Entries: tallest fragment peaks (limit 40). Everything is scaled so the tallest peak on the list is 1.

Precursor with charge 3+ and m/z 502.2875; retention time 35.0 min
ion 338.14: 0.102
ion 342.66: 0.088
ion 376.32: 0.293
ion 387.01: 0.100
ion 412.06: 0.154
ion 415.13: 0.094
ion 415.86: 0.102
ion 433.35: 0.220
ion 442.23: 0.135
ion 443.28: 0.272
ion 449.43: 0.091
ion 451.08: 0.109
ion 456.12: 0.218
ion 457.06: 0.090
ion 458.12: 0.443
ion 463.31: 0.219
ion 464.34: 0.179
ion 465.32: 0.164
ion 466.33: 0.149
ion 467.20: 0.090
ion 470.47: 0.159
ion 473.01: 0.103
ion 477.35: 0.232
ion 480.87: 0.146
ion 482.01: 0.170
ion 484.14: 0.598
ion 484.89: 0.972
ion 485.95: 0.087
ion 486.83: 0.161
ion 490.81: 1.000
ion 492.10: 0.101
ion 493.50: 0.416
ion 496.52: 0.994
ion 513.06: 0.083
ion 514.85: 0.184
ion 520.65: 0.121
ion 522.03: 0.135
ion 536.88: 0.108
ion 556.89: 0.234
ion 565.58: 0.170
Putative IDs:
1. K(tmt)GEGAQNQSK(tmt) (confidence 0.30)
What each peak is:
376.32: y1+ +K(tmt)
463.31: y2+ +S
458.12: b7++
522.03: b8++ +Q
496.52: precursor-H2O+++

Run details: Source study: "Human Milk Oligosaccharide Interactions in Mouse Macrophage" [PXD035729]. Sample species: Mus musculus. Conditions of this sample: strain: RAW 264.7; material: macrophage cells; extract: streptavidin enrichment of probe-crosslinked proteins. The digesting enzyme was trypsin. The technique used to fragment the peptides was CID. Fragment m/z values are accurate only to about 0.5.